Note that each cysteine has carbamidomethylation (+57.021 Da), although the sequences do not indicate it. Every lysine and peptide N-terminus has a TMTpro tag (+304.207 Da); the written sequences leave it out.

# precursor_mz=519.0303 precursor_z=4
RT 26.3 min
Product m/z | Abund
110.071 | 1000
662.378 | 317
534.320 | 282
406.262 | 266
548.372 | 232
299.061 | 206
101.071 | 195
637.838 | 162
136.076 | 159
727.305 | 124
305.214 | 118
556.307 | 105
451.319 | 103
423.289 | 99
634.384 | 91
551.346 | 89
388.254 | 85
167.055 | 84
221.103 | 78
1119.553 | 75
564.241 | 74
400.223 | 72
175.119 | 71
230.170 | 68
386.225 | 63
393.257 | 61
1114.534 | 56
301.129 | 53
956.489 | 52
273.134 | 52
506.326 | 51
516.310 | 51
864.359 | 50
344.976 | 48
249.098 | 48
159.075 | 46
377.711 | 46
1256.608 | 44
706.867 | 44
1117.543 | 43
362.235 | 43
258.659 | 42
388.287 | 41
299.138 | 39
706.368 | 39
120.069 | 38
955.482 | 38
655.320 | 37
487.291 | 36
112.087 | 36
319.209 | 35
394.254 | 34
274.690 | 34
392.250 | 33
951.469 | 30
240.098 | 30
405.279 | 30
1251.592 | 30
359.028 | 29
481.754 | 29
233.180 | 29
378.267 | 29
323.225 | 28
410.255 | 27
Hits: {"TQQHYYERDPK": 0.99}
PTMs: only the fixed ones
Elemental formula: C80[13C]14H143N21[15N]4O27
Calculated mass: 2072.0936 Da
Precursor mass error: -0.7 ppm
Intensity explained: 63%
Bonds covered: 8 of 10
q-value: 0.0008
Protein's organism: Homo sapiens
Measured neutral mass: 2072.092 Da
Residues whose order the peaks leave open: Y6-E7, R8-D9
Matched peaks: 451.319 y1, 548.372 y2, 274.690 y2^2+, 410.255 y4^2+, 556.307 y6^2+, 637.838 y7^2+, 706.368 y8^2+, 406.262 b1, 534.320 b2, 662.378 b3, 400.223 b4^2+, 481.754 b5^2+, 516.310 b2-H2O, 378.267 a1, 506.326 a2, 634.384 a3, 273.134 int HY-CO, 301.129 int HY, 564.241 int YERD, 101.071 imm. Q, 110.071 imm. H, 112.087 imm. R-NH3, 136.076 imm. Y, 305.214 cleaved tag, 706.867 y8^2+ iso1

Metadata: The biological source of the sample is Homo sapiens. Time-resolved IMPRINTS-CETSA (thermal shift proteomics) study of PC3 prostate cancer cells treated with 1 mM gemfibrozil, to find proteins whose thermal stability changes over time after treatment. DMSO control and four treatment times (30 min, 2 h, 6 h, 12 h) in three biological replicates were TMT16-multiplexed per heating temperature and fractionated before LC-MS. Recorded for this sample: strain: PC3; fraction: 7. The digestion used trypsin. Spectra were acquired by HCD fragmentation; the instrument was Q Exactive.